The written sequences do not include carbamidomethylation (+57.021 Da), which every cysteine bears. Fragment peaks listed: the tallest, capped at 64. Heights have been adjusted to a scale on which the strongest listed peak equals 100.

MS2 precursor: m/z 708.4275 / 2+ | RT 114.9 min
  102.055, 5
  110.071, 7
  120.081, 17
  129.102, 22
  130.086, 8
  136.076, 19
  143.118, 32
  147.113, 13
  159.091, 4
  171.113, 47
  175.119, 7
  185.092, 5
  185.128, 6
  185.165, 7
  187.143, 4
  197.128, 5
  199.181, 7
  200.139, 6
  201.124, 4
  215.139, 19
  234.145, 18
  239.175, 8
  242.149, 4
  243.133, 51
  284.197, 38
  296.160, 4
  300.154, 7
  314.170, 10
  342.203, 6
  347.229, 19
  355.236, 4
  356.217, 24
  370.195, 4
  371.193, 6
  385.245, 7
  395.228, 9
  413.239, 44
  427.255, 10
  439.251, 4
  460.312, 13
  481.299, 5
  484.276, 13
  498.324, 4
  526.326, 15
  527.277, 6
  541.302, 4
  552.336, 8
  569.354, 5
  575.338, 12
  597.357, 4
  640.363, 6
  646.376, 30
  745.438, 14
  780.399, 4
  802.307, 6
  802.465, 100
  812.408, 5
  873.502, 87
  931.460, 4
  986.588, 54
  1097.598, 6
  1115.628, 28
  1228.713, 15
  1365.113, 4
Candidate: KQTTVIVELKEK, 65%
What each peak is: y1 = 147.113 | y5 = 646.376 | y6 = 745.438 | y1-H2O = 129.102 | y1-NH3 = 130.086 | b5-NH3 = 541.302 | imm(E) = 102.055

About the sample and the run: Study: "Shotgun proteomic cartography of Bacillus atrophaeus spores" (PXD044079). Sample source (organism): Bacillus atrophaeus ATCC 9372. Recorded for this sample: strain: ATCC 9372; material: spores; extract: SDS-PAGE single band, trypsin digest. Digested with trypsin. Acquired on Q Exactive HF.